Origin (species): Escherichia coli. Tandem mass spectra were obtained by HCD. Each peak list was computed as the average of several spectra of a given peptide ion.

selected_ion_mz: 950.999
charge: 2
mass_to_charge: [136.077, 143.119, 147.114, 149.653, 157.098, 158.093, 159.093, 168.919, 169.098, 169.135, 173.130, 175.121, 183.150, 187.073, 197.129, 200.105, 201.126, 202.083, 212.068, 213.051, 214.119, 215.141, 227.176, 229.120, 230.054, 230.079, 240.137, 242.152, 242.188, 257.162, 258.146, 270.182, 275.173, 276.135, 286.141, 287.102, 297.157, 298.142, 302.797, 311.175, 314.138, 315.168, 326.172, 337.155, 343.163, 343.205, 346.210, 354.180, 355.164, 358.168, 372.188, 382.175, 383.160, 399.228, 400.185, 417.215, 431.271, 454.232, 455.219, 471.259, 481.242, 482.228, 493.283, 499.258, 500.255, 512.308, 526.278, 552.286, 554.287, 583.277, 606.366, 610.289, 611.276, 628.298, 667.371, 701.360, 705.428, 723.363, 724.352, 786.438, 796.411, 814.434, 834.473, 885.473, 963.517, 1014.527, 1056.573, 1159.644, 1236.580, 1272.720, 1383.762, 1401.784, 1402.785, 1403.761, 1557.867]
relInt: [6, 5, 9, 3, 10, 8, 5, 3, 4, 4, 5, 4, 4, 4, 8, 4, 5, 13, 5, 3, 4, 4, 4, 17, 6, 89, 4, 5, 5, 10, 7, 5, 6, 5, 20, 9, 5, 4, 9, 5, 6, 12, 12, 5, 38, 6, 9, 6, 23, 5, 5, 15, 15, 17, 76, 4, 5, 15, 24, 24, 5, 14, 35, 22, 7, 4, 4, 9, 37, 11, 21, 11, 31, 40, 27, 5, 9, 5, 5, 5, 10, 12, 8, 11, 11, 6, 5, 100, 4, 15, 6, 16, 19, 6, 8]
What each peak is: y1 = 147.114, y2 = 275.173, y3 = 346.210, y4 = 493.283, y5 = 606.366, y6 = 705.428, y7 = 834.473, y8 = 963.517, y10 = 1159.644, y11 = 1272.720, y12 = 1401.784, y14 = 1557.867, y2-H2O = 257.162, y2-NH3 = 258.146, y12-H2O = 1383.762, b2-H2O = 213.051, b4-H2O = 383.160, b5-H2O = 482.228, b6-H2O = 611.276, b7-H2O = 724.352, internal-LGV = 270.182, internal-DLG = 286.141, internal-PVE = 326.172, internal-VEE = 358.168, internal-LGVE = 399.228, internal-VIFA = 431.271, internal-PVEE = 455.219, internal-PVEEV = 554.287, internal-PVEEVI = 667.371, y12 13C = 1402.785
Peptide call: [Carboxymethyl]-GDLGVEIPVEEVIFAQK [confident, 98%]
Elemental formula: C86H137N19O29
Matched intensity: 42%
Cleavages seen: 12 of 16
Protein match: Pyruvate kinase I (pykF, P0AD61)
Protein positions: 245-261
Residues the ladder does not order: G1-L3, G4-V5, P8-V9